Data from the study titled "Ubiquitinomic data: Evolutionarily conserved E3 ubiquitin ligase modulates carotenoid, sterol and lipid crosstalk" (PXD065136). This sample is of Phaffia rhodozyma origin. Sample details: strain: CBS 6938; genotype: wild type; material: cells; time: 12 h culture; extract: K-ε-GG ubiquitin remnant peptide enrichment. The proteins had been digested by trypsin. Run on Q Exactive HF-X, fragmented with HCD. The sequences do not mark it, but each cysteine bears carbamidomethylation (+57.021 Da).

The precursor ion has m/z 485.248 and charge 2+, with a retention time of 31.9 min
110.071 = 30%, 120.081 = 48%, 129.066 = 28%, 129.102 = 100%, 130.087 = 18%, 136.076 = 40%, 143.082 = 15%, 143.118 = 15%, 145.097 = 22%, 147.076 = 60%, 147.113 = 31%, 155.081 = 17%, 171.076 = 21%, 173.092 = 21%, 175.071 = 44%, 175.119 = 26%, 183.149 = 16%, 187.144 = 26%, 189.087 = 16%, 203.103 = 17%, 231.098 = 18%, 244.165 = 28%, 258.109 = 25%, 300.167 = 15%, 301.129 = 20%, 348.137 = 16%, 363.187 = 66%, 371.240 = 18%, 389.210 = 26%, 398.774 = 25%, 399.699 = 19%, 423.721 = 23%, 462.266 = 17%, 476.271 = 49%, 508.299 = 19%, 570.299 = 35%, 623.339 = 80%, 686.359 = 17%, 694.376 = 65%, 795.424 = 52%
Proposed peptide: SSTAFISEK
Confidence in the match: 99%
PTMs: none; Formula: C42H68N10O16; Monoisotopic mass: 968.4815 Da; Matched intensity: 61%; Cleavages seen: 6 of 8; Neutral mass: 968.481 Da
Fragment annotation: imm(F) = 120.081, y1-H2O+ = 129.102, y1-NH3+ = 130.087, int TA-CO = 145.097, a2+ = 147.076, y1+ = 147.113, int TA-H2O = 155.081, int ST-H2O = 171.076, int TA = 173.092, b2+ = 175.071, int ST = 189.087, b3-H2O+ = 258.109, y3+ = 363.187, y7-H2O++ = 389.210, y4+ = 476.271, y5+ = 623.339, y6+ = 694.376, y7+ = 795.424